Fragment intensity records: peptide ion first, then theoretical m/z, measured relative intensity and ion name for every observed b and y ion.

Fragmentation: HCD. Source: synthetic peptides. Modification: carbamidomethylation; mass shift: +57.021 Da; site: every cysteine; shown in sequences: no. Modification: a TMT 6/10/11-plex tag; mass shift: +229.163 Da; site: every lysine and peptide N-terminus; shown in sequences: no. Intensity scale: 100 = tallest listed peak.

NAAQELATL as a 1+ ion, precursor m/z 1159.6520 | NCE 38
<peaks>
233.150   2 (y2)
344.213   59 (b1)
415.250   72 (b2)
486.287   71 (b3)
614.346   66 (b4)
743.389   100 (b5)
856.473   34 (b6)
927.510   13 (b7)
1028.557   2 (b8)
</peaks>

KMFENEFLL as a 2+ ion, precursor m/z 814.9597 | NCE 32
<peaks>
245.186   5 (y2)
497.793   8 (b4(2+))
554.815   12 (b5(2+))
587.428   3 (b1)
619.336   100 (b6(2+))
692.870   100 (b7(2+))
718.469   1 (b2)
749.412   40 (b8(2+))
994.580   2 (b4)
1108.623   2 (b5)
1237.665   4 (b6)
1384.734   2 (b7)
</peaks>

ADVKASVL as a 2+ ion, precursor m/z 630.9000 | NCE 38
<peaks>
231.170   6 (y2)
301.207   15 (b1)
416.234   67 (b2)
423.287   3 (y6(2+))
436.784   27 (b4(2+))
472.302   26 (b5(2+))
515.303   17 (b3)
515.818   100 (b6(2+))
565.353   48 (b7(2+))
746.497   12 (y5)
845.566   25 (y6)
960.593   11 (y7)
</peaks>

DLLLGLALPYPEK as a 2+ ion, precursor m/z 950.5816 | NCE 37
<peaks>
345.197   34 (b1)
376.276   31 (y1)
458.281   46 (b2)
505.318   3 (y2)
571.365   60 (b3)
602.371   100 (y3)
684.449   33 (b4)
741.471   48 (b5)
765.434   11 (y4)
854.555   38 (b6)
862.487   79 (y5)
925.592   55 (b7)
975.571   14 (y6)
1038.676   24 (b8)
1046.608   10 (y7)
1159.692   3 (y8)
1216.714   9 (y9)
1298.792   2 (b10)
1329.798   4 (y10)
1442.882   1 (y11)
</peaks>

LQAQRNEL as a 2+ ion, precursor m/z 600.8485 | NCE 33
<peaks>
132.102   4 (y1)
261.145   3 (y2)
343.254   52 (b1)
375.187   4 (y3)
413.758   47 (b5(2+))
470.780   27 (b6(2+))
471.313   30 (b2)
531.289   6 (y4)
535.301   100 (b7(2+))
542.350   25 (b3)
659.347   7 (y5)
670.409   25 (b4)
730.384   12 (y6)
826.510   2 (b5)
858.443   27 (y7)
</peaks>

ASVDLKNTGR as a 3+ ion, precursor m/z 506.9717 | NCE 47
<peaks>
175.119   32 (y1)
232.140   9 (y2)
301.207   24 (b1)
333.188   8 (y3)
388.239   39 (b2)
447.231   12 (y4)
487.308   16 (b3)
516.804   4 (y7(2+))
536.842   14 (b6(2+))
566.338   3 (y8(2+))
593.863   4 (b7(2+))
602.335   100 (b4)
609.854   5 (y9(2+))
715.419   14 (b5)
917.573   7 (y6)
1032.600   6 (y7)
</peaks>

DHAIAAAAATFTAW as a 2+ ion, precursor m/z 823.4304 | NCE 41
<peaks>
205.097   20 (y1)
276.134   7 (y2)
345.197   14 (b1)
440.248   100 (b7(2+))
475.766   25 (b8(2+))
482.256   27 (b2)
511.285   2 (b9(2+))
553.293   64 (b3)
666.377   32 (b4)
737.414   27 (b5)
808.451   25 (b6)
879.489   18 (b7)
950.526   11 (b8)
1021.563   4 (b9)
</peaks>

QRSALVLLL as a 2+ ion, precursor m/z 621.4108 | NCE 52
<peaks>
132.102   22 (y1)
245.186   21 (y2)
336.703   100 (b4(2+))
358.229   46 (b1)
393.245   83 (b5(2+))
442.779   24 (b6(2+))
499.321   6 (b7(2+))
514.330   21 (b2)
601.362   29 (b3)
672.399   67 (b4)
785.483   89 (b5)
884.552   21 (b6)
</peaks>

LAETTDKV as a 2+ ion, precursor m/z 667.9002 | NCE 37
<peaks>
343.254   57 (b1)
414.291   37 (b2)
475.344   100 (y2)
543.334   40 (b3)
590.371   12 (y3)
609.361   21 (b7(2+))
644.382   18 (b4)
691.419   12 (y4)
745.429   8 (b5)
792.466   22 (y5)
860.456   64 (b6)
921.509   18 (y6)
992.546   49 (y7)
</peaks>

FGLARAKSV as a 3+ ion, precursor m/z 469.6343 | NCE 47
<peaks>
118.086   6 (y1)
205.118   7 (y2)
377.239   28 (b1)
387.745   11 (b5(2+))
434.260   100 (b2)
487.321   3 (y7(2+))
515.832   6 (y8(2+))
547.344   59 (b3)
562.376   16 (y3)
618.381   27 (b4)
633.413   21 (y4)
845.519   11 (b6)
</peaks>

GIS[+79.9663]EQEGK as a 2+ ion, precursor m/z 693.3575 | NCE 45
<peaks>
287.192   100 (b1)
376.276   45 (y1)
400.276   40 (b2)
433.297   70 (y2)
562.340   27 (y3)
690.398   16 (y4)
</peaks>

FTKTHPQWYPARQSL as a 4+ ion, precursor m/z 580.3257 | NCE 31
<peaks>
110.071   2 (immonium H)
336.195   6 (y6(2+))
358.555   3 (b5(3+))
417.727   1 (y7(2+))
418.276   2 (b3(2+))
433.592   25 (b7(3+))
468.800   10 (b4(2+))
495.619   11 (b8(3+))
537.329   100 (b5(2+))
549.973   9 (b9(3+))
574.331   3 (y5)
623.322   17 (y10(2+))
649.885   9 (b7(2+))
671.383   41 (y6)
742.924   2 (b8(2+))
824.456   2 (b9(2+))
834.447   12 (y7)
1020.526   16 (y8)
1148.585   2 (y9)
</peaks>

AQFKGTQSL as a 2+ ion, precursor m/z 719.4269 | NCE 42
<peaks>
132.102   7 (y1)
219.134   6 (y2)
301.207   92 (b1)
347.193   1 (y3)
429.266   100 (b2)
467.300   31 (b4(2+))
495.810   23 (b5(2+))
546.334   37 (b6(2+))
576.334   44 (b3)
610.364   43 (b7(2+))
653.880   16 (b8(2+))
862.520   25 (y6)
1009.588   16 (y7)
1091.661   2 (b6)
1137.646   12 (y8)
1219.720   1 (b7)
</peaks>